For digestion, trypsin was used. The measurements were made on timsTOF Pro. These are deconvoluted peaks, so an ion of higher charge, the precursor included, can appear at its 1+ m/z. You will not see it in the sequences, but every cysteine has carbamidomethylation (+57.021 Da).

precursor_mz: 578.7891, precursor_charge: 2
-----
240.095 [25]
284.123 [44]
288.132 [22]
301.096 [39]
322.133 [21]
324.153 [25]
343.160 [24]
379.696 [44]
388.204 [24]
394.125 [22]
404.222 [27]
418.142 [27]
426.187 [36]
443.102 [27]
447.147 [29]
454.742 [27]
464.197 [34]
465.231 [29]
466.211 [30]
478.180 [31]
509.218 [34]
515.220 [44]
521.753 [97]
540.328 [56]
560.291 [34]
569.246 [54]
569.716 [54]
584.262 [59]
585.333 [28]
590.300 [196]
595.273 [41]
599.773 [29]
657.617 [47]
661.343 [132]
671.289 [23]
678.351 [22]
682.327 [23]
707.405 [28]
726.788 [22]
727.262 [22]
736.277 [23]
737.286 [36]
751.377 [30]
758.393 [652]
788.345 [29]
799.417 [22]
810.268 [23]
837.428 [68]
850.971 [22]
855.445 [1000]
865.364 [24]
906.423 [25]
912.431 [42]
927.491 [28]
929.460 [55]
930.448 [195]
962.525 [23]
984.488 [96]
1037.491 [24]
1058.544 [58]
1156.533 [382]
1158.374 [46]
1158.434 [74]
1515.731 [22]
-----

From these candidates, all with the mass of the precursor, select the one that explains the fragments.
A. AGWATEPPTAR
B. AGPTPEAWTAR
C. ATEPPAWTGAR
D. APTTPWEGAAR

Option C: ATEPPAWTGAR. How many b and y ions match? 0 for A, 0 for B, 7 for C and 0 for D.

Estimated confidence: 0.99
Peak identities: [(404.222, "y4"), (590.300, "y5"), (661.343, "y6"), (758.393, "y7"), (379.696, "y7++"), (855.445, "y8"), (984.488, "y9"), (837.428, "y8-H2O"), (284.123, "b3-H2O"), (288.132, "internal-WT"), (324.153, "internal-EPP")]